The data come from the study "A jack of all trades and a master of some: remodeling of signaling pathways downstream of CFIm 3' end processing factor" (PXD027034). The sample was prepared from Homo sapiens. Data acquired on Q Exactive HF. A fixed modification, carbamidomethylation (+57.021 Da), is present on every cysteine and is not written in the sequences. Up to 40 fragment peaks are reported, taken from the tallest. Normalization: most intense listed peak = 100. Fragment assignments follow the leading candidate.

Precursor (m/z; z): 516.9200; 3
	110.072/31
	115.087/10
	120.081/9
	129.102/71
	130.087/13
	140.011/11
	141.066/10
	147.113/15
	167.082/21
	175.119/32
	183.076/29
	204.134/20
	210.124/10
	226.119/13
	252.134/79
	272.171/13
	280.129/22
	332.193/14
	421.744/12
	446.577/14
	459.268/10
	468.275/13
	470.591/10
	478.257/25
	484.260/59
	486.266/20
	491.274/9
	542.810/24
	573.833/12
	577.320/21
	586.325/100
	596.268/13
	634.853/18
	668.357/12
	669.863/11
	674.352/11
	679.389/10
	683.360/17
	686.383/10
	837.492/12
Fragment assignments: y1-H2O (129.102) | y1-NH3 (130.087) | y1 (147.113) | b2-H3PO4 (183.076) | y2 (204.134) | b3-H3PO4 (280.129) | y4 (332.193) | y8^2+ (421.744) | prec-H3PO4^3+ (484.260) | y9^2+ (486.266) | y10^2+ (542.810) | y11-H2O^2+ (577.320) | y11^2+ (586.325) | y12^2+ (634.853) | y7 (686.383)
Hits: {"(+42.01)-AS(+79.97)PSLERPEKGAGK": "firm"}
Calculated mass: 1547.7345 Da
Explained intensity: 52%
Protein match: KRR1 small subunit processome component homolog (KRR1, Q13601)
Taxon: Homo sapiens